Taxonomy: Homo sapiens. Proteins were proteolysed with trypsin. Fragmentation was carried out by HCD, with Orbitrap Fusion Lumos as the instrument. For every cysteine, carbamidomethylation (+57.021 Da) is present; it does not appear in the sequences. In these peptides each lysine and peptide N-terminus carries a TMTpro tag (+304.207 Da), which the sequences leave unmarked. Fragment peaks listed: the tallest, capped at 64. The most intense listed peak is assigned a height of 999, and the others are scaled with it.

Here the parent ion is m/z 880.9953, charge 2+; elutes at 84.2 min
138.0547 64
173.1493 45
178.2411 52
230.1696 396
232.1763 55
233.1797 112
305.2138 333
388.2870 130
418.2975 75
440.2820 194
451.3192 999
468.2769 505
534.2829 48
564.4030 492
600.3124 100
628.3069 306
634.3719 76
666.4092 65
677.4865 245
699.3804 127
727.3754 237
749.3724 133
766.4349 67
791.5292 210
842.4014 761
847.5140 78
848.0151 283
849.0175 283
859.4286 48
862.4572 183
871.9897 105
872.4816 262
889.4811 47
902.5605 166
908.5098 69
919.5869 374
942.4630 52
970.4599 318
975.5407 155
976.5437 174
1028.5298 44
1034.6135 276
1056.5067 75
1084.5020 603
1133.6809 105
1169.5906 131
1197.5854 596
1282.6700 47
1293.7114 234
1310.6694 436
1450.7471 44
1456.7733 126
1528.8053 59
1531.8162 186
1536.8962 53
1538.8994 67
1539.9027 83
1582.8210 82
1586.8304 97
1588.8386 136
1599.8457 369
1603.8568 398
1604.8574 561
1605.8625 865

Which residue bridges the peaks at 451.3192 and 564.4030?
The residue matching the gap of 113.0838 is leucine or isoleucine (L/I), residue mass 113.0841.

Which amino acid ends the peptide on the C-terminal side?
Residue: lysine (K).

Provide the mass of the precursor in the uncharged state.
It comes to 1759.976 Da, via (m/z − 1.00728) × 2.

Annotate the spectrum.
305.21 -> tag ion | 440.28 -> a1+ | 451.32 -> y1+ | 468.28 -> b1+ | 564.40 -> y2+ | 600.31 -> a2+ | 628.31 -> b2+ | 677.49 -> y3+ | 699.38 -> a3+ | 727.38 -> b3+ | 791.53 -> y4+ | 842.40 -> b4+ | 871.99 -> precursor-H2O++ | 872.48 -> precursor-NH3++ | 902.56 -> y5-NH3+ | 919.59 -> y5+ | 942.46 -> a5+ | 970.46 -> b5+ | 1034.61 -> y6+ | 1056.51 -> a6+ | 1084.50 -> b6+ | 1133.68 -> y7+ | 1169.59 -> a7+ | 1197.59 -> b7+ | 1282.67 -> a8+ | 1293.71 -> y8+ | 1310.67 -> b8+

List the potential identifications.
YCVDQNLLK [very strong, 99%]

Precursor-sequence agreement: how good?
The error is -1.6 ppm, given a calculated m/z of 880.9967.